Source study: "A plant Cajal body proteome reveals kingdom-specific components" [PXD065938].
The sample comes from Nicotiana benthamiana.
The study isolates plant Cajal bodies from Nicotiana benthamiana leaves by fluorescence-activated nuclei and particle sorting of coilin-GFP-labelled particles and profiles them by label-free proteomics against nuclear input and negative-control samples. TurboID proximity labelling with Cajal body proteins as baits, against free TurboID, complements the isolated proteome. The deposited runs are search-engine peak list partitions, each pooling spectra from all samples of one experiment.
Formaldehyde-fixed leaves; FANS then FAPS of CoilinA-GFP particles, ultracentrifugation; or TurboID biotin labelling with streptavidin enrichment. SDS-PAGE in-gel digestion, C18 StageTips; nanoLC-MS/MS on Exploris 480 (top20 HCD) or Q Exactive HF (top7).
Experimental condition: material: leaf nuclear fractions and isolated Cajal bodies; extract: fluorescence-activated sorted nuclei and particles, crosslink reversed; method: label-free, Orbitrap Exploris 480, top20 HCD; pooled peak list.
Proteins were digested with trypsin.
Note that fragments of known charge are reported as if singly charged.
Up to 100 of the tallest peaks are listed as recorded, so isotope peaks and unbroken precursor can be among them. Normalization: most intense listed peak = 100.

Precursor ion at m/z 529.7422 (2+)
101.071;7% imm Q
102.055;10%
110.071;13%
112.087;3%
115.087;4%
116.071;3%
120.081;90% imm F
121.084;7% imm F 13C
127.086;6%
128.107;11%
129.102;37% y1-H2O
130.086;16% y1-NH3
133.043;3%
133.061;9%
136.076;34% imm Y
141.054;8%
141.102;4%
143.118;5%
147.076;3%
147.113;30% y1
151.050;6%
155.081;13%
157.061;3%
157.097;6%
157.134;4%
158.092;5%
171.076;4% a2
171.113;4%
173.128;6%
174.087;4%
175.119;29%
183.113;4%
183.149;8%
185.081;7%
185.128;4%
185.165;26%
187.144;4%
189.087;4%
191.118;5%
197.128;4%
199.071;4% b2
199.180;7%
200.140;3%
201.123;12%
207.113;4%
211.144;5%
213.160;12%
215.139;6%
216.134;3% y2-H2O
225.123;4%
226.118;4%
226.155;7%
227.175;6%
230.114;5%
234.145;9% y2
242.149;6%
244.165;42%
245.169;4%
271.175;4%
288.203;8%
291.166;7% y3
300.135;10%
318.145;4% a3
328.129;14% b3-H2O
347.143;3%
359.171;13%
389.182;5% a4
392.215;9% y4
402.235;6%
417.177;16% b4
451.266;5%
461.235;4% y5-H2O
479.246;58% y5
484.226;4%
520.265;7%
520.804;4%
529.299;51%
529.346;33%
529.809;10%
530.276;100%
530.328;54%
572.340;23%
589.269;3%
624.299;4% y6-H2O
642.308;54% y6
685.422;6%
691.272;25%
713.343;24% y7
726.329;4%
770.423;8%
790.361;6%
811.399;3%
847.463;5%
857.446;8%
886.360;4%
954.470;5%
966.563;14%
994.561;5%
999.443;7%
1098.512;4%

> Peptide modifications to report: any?
Reportable modification: yes; cyclisation to pyroglutamate on the N-terminus.

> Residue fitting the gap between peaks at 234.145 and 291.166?
The residue matching the gap of 57.021 is glycine (G), residue mass 57.021.

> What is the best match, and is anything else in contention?
[-17.0265]-QSFAYSTGSK - 0.99

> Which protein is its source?
Zinc finger BED domain-containing protein DAYSLEEPER-like (LOC104213756, A0A1U7V019, Nicotiana sylvestris), residues 178 to 187; number of other genes with the same peptide: 5.

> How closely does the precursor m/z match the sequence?
The m/z calculates to 529.7431, so the error is -1.7 ppm.